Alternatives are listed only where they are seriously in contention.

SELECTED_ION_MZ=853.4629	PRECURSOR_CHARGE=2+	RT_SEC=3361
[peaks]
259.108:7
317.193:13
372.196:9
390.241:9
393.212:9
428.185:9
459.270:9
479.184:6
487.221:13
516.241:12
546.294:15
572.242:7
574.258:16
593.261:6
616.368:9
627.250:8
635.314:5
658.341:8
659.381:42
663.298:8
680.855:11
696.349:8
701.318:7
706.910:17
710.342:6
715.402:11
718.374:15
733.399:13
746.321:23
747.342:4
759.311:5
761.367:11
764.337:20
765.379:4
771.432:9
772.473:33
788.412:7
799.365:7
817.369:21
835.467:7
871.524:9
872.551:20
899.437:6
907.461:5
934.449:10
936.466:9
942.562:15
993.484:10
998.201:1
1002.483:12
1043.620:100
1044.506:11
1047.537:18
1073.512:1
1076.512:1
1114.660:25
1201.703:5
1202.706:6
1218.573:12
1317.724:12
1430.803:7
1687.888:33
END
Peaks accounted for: b2-H2O 259.108, y3 317.193, b3-H2O 372.196, y5 459.270, b4-H2O 487.221, y6 546.294, b5-H2O 574.258, y7 659.381, b6 663.298, y15^2 715.402, b7-H2O 746.321, b7 764.337, y8 772.473, b8-H2O 817.369, y9 871.524, b9 934.449, y10 942.562, y11 1043.620, b10 1047.537, y12 1114.660, y13 1201.703, y13 iso1 1202.706
Interpretation: EFLDSATAVILSAAAAR, near certain
Modifications: none
Monoisotopic mass: 1704.9046 Da
Mass error: +3.9 ppm
Matched intensity: 55%
Measured neutral mass: 1704.911 Da

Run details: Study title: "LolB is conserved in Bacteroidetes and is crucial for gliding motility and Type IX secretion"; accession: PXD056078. Organism: Flavobacterium johnsoniae. Digestion was done with trypsin. Tandem mass spectra were obtained on timsTOF Pro.